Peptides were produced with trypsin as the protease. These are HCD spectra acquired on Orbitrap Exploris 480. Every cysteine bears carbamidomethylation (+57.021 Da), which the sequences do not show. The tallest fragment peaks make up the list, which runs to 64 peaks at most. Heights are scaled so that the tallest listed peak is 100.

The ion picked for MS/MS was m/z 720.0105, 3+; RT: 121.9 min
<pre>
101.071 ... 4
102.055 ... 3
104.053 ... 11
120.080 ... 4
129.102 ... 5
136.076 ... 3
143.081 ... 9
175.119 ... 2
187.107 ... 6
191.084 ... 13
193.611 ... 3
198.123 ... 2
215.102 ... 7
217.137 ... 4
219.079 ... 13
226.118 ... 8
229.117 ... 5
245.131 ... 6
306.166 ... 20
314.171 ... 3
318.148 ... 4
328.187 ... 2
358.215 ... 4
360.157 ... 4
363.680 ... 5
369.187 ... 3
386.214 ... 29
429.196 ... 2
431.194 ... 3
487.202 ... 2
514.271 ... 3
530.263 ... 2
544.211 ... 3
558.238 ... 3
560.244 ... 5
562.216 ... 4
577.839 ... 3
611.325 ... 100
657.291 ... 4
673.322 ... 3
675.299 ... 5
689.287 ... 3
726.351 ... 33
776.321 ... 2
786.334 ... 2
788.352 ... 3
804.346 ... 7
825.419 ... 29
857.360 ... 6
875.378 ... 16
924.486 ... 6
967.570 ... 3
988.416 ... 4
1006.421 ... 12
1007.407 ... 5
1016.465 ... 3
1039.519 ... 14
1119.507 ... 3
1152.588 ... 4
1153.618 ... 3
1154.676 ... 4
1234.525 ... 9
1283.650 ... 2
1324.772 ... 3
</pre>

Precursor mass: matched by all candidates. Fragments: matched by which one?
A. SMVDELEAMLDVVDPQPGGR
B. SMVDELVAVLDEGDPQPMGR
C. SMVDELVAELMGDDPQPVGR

A. b and y ions that find a matching peak: 22 for A, 6 for B and 5 for C.

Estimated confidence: 0.99
Fragment assignments: imm(Q) (101.071), imm(E) (102.055), imm(M) (104.053), y1 (175.119), internal VD-CO (187.107), a2 (191.084), y4++ (193.611), internal PQ-CO (198.123), internal VD (215.102), internal ML-CO (217.137), b2 (219.079), internal PQ (226.118), internal LD (229.117), internal ML (245.131), y6++ (306.166), internal LEA (314.171), b3 (318.148), internal LDV (328.187), internal MLD (360.157), y7++ (363.680), y4-NH3 (369.187), y4 (386.214), internal DVVD (429.196), internal AMLD (431.194), internal DELE (487.202), y5 (514.271), b5-H2O (544.211), b5 (562.216), y6 (611.325), b6-H2O (657.291), b6 (675.299), y7 (726.351), b7-H2O (786.334), b7 (804.346), y8 (825.419), b8-H2O (857.360), b8 (875.378), y9 (924.486), b9-H2O (988.416), b9 (1006.421), y10 (1039.519), b10 (1119.507), y11 (1152.588), b11 (1234.525), y12 (1283.650)